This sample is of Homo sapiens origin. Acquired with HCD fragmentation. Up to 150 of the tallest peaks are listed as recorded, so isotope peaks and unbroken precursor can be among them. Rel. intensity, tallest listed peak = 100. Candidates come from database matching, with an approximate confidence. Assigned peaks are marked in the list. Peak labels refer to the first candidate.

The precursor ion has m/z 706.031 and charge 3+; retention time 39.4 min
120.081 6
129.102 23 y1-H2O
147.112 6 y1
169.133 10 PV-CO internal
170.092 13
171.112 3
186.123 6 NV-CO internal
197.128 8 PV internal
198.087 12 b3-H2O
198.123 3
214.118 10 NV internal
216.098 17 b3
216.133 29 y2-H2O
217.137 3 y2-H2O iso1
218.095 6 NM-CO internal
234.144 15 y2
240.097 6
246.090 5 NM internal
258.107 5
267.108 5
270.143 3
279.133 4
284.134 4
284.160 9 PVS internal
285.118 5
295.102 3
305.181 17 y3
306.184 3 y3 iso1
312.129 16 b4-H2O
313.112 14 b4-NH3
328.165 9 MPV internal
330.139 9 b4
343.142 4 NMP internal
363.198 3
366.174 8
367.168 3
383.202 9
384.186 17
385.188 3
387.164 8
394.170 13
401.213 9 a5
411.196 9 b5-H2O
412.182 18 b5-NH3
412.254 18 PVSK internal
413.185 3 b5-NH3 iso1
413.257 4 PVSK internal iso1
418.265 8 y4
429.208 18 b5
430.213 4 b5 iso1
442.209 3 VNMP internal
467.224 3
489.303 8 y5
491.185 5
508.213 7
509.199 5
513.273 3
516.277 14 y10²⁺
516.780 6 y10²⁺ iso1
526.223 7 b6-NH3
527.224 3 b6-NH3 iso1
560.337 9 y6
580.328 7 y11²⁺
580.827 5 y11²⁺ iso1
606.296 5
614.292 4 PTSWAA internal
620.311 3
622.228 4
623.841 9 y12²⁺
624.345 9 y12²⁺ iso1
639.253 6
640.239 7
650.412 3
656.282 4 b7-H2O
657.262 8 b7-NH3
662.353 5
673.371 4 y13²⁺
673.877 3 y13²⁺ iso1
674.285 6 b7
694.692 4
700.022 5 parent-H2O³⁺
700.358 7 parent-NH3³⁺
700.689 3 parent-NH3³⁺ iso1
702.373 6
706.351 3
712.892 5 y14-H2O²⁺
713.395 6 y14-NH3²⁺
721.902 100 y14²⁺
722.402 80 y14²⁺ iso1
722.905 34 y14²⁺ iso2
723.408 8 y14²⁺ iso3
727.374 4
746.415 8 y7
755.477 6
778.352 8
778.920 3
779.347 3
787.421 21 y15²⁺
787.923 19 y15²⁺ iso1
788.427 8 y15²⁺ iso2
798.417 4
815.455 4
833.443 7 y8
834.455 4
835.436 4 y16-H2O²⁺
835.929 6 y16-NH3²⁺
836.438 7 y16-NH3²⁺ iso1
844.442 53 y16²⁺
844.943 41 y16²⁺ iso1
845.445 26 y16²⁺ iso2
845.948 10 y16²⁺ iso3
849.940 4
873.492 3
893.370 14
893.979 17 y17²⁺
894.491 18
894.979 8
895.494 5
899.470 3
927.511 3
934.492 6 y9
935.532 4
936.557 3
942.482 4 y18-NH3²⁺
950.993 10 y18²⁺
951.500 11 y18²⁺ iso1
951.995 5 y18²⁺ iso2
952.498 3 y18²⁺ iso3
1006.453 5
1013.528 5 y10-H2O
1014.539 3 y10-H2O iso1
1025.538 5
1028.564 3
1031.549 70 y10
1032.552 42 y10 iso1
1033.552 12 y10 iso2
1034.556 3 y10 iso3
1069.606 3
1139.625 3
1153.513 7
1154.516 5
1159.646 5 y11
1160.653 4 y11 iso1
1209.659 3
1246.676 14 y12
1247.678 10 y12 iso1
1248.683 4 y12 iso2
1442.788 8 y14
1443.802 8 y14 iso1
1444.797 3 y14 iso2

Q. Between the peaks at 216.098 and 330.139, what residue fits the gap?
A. Subtraction gives 114.041, which matches the residue mass of asparagine (N) (114.043).

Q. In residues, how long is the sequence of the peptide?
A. 21 amino acid residues.

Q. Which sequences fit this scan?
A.
1. GGTNVNMPVSKPTSWAAIASK [99%]